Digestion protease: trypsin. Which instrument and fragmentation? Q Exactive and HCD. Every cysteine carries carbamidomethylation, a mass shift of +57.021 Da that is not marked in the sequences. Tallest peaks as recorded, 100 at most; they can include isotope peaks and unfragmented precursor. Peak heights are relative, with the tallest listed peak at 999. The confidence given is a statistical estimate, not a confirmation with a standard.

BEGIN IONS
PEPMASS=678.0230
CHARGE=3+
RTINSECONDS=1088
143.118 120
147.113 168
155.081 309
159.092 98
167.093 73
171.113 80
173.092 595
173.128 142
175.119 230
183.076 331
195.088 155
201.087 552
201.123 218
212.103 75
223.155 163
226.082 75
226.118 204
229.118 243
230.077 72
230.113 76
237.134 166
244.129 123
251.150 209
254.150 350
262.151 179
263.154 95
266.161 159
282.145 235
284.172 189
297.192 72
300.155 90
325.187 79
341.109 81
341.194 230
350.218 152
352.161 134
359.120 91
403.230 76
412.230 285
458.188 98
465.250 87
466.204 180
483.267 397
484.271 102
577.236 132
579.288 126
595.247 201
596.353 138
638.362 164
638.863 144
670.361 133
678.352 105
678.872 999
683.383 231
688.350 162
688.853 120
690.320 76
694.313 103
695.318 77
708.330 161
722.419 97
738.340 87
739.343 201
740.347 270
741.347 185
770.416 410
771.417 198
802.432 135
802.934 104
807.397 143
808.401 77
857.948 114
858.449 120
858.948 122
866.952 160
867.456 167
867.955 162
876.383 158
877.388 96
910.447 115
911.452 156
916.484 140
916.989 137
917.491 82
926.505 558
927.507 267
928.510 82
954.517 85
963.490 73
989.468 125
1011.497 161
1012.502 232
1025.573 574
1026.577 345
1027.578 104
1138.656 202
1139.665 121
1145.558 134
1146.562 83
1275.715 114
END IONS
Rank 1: unassigned